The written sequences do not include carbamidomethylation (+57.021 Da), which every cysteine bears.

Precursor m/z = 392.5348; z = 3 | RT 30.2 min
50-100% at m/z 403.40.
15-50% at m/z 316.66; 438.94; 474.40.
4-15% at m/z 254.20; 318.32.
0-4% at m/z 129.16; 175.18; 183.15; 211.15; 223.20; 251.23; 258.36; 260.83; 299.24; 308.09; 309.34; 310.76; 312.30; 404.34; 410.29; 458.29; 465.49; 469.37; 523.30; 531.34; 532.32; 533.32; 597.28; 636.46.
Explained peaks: y4++ at 260.83, y5++ +D at 318.32, y7++ +GL at 403.40, y8++ +A at 438.94, y9++ +A at 474.40, y9+++ at 316.66, b2-H2O at 211.15, b5-H2O at 410.29
Top hit: EVAAGLDHAHR [confident, 99%]
Mods: none
Monoisotopic mass: 1174.5843 Da
Error: -1.5 ppm
Share of listed intensity explained: 83%
Cleavages seen: 5 of 10
Precursor neutral mass: 1174.583 Da
Residues whose order the peaks leave open: E1-V2, G5-L6, H8-R11

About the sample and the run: Digestion protease: trypsin. Which fragmentation method? CID. Low-resolution MS/MS; allow 0.5 m/z on fragment masses.